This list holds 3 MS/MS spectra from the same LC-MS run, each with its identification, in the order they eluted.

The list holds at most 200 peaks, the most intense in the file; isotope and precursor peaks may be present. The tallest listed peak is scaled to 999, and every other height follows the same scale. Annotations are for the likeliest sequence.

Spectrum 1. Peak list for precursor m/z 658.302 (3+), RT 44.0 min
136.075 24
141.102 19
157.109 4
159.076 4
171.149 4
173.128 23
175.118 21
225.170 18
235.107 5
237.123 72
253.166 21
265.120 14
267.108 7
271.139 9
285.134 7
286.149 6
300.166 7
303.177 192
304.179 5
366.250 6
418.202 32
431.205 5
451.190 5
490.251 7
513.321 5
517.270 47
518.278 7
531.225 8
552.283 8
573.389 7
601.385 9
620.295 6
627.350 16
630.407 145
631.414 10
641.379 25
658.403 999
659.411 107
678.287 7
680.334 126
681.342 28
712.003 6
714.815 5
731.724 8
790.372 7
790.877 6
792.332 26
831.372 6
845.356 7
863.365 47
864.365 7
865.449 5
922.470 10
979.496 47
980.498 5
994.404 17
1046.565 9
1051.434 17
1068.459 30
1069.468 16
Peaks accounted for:
m/z 175.118: y1
m/z 303.177: y2
m/z 418.202: y3
m/z 517.270: y4
m/z 680.334: y5
m/z 922.470: y6
m/z 979.496: y7
m/z 490.251: y7^2
m/z 790.372: y12^2
m/z 265.120: b2
m/z 531.225: b4
m/z 678.287: b5
m/z 792.332: b6
m/z 863.365: b7
m/z 994.404: b8
m/z 1051.434: b9
m/z 157.109: y1-H2O
m/z 286.149: y2-NH3
m/z 845.356: b7-H2O
m/z 237.123: a2
m/z 267.108: internal EH
m/z 285.134: internal HF
m/z 300.166: internal GK[GG]
m/z 431.205: internal MGK[GG]
m/z 136.075: immonium Y
m/z 304.179: y2 13C
m/z 518.278: y4 13C
m/z 681.342: y5 13C
m/z 790.877: y12^2 13C
m/z 864.365: b7 13C
m/z 980.498: y7 13C
Candidate: TYEHFNAMGK[GG]YVDQR
How sure: near certain
Alternatives: -
Modified residues: a diglycine remnant of ubiquitin on K10
Cleavages seen: 13 of 14
From protein: NADPH--cytochrome P450 reductase (Por, P37040)

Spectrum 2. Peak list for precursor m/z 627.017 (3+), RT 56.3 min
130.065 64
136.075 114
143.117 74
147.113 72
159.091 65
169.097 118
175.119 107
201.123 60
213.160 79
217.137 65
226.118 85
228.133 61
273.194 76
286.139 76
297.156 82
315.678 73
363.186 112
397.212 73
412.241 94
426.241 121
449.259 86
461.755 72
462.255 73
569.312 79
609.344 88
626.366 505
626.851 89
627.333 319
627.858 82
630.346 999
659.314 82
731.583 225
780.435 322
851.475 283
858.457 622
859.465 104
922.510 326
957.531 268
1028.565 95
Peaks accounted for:
m/z 147.113: y1
m/z 363.186: y3
m/z 462.255: y4
m/z 630.346: y6
m/z 315.678: y6^2
m/z 858.457: y8
m/z 957.531: y9
m/z 1028.565: y10
m/z 780.435: b7
m/z 851.475: b8
m/z 426.241: b8^2
m/z 922.510: b9
m/z 461.755: b9^2
m/z 169.097: internal PA
m/z 226.118: internal PGA
m/z 228.133: internal NL
m/z 286.139: internal AVD
m/z 297.156: internal PGAA
m/z 859.465: y8 13C
Candidate: K[GG]GVNLPGAAVDLPAVSEK
How sure: very likely
Alternatives: -
Modified residues: a diglycine remnant of ubiquitin on K1
Cleavages seen: 8 of 17
From protein: Pyruvate kinase PKM (Pkm, P52480)

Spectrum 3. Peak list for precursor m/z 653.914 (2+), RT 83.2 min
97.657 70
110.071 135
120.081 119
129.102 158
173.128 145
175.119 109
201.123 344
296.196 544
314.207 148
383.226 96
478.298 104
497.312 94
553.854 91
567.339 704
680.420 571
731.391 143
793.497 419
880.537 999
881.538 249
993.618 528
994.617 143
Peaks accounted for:
m/z 175.119: y1
m/z 567.339: y5
m/z 680.420: y6
m/z 793.497: y7
m/z 880.537: y8
m/z 993.618: y9
m/z 497.312: y9^2
m/z 553.854: y10^2
m/z 201.123: b2
m/z 314.207: b3
m/z 296.196: b3-H2O
m/z 173.128: a2
m/z 110.071: immonium H
m/z 881.538: y8 13C
m/z 994.617: y9 13C
Candidate: LSILSLLGHVVR
How sure: near certain
Alternatives: -
Modified residues: none
Cleavages seen: 7 of 11
From protein: Hamartin (Tsc1, Q9EP53)

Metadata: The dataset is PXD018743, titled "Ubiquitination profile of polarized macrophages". The sample was taken from Mus musculus. The study profiles protein ubiquitination in mouse macrophages polarized by different stimuli. Macrophages treated with PBS (control), LPS (pro-inflammatory) or IL-4 (alternative stimulation) were subjected to ubiquitin-remnant (K-ε-GG) peptide enrichment and label-free LC-MS/MS, one run per condition. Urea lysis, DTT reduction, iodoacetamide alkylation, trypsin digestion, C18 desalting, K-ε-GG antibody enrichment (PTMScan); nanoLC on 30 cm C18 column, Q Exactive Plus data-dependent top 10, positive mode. Experimental condition: material: macrophages; treatment: lipopolysaccharide; extract: K-ε-GG ubiquitin remnant peptide enrichment. The peptides come from proteins digested with trypsin. Note that fragmentation was by HCD.